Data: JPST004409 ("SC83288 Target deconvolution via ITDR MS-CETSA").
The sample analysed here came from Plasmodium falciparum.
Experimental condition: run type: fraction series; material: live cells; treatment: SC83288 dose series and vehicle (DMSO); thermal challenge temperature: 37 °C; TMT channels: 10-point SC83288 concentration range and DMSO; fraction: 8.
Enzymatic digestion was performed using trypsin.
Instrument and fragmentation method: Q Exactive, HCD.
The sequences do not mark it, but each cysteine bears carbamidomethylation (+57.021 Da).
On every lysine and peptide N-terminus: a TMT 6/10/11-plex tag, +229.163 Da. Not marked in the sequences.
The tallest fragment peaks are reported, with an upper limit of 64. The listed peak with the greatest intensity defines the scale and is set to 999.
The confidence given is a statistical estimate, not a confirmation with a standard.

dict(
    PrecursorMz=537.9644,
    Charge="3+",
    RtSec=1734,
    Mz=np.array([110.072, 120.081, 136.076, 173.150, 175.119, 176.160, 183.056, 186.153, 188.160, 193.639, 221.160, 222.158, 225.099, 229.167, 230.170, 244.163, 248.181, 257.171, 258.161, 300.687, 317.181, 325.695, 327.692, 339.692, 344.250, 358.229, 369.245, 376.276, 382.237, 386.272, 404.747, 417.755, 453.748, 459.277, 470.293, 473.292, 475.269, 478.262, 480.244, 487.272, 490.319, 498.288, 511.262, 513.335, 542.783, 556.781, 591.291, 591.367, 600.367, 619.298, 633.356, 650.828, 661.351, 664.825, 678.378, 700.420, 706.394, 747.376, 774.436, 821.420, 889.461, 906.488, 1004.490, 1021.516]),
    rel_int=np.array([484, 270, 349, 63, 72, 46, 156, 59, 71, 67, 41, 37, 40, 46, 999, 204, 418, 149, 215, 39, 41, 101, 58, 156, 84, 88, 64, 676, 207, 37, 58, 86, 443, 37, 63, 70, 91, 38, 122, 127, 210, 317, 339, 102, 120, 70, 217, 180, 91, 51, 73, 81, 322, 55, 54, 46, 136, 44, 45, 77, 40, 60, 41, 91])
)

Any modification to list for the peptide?
No modification to report.

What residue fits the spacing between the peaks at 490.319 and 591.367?
Spacing 101.048 -> threonine (T), residue mass 101.048.

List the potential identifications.
REYIDDTNK [99%]

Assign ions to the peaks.
| m/z | ion |
|---|---|
| 376.276 | y(1) |
| 490.319 | y(2) |
| 591.367 | y(3) |
| 706.394 | y(4) |
| 821.420 | y(5) |
| 386.272 | b(1) |
| 193.639 | b(1)++ |
| 258.161 | b(2)++ |
| 678.378 | b(3) |
| 339.692 | b(3)++ |
| 906.488 | b(5) |
| 453.748 | b(5)++ |
| 1021.516 | b(6) |
| 511.262 | b(6)++ |
| 473.292 | y(2)-NH3 |
| 498.288 | b(2)-NH3 |
| 661.351 | b(3)-NH3 |
| 774.436 | b(4)-NH3 |
| 889.461 | b(5)-NH3 |
| 1004.490 | b(6)-NH3 |
| 136.076 | immonium Y |
| 230.170 | intact tag |

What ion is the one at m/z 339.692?
It is b(3)++ at m/z 339.692: the first 3 residues (REY), charge 2+.

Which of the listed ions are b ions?
b1, b2, b3, b5 and b6.